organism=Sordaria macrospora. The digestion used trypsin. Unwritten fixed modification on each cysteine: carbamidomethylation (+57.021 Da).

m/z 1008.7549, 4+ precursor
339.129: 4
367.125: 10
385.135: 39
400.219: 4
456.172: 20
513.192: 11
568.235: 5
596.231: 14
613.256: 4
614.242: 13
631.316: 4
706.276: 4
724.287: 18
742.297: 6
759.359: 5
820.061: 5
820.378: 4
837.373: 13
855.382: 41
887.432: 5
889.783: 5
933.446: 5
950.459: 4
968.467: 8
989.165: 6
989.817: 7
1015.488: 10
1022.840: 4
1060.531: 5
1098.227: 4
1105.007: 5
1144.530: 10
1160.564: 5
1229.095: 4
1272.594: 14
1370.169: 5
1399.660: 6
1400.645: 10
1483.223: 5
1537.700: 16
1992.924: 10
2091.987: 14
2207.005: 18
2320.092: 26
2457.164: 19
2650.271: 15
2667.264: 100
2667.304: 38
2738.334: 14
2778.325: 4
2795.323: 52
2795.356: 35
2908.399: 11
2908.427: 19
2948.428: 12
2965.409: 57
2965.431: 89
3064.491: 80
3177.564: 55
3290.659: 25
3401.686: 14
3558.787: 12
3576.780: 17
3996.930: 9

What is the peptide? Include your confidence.
#1 [Gln->pyro-Glu]-QASDAGTQLLVGLGAPLHLDVAQQQHQQEQQQQQEAR (99%)

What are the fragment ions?
m/z 631.316: y5
m/z 887.432: y7 +QQ
m/z 1015.488: y8 +Q
m/z 1144.530: y9 +E
m/z 1272.594: y10 +Q
m/z 1400.645: y11 +Q
m/z 1537.700: y12 +H
m/z 1992.924: y16
m/z 2091.987: y17 +V
m/z 2207.005: y18 +D
m/z 2320.092: y19 +L
m/z 1160.564: y19++
m/z 2457.164: y20 +H
m/z 1229.095: y20++
m/z 2667.304: y22 +PL
m/z 889.783: y22+++
m/z 2738.334: y23 +A
m/z 2795.356: y24 +G
m/z 2908.427: y25 +L
m/z 2965.431: y26 +G
m/z 1483.223: y26++
m/z 989.165: y26+++
m/z 3064.491: y27 +V
m/z 3177.564: y28 +L
m/z 3290.659: y29 +L
m/z 3576.780: y32 +GTQ
m/z 385.135: b4
m/z 456.172: b5 +A
m/z 513.192: b6 +G
m/z 614.242: b7 +T
m/z 742.297: b8 +Q
m/z 855.382: b9 +L
m/z 968.467: b10 +L
m/z 3401.686: b32
m/z 2650.271: y22-NH3
m/z 2778.325: y24-NH3
m/z 2948.428: y26-NH3
m/z 3558.787: y32-H2O
m/z 367.125: b4-H2O
m/z 596.231: b7-H2O
m/z 724.287: b8-H2O
m/z 837.373: b9-H2O
m/z 950.459: b10-H2O
m/z 400.219: internal GTQL

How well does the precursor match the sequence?
The m/z should be 1008.7534 in theory, so the error is +1.5 ppm.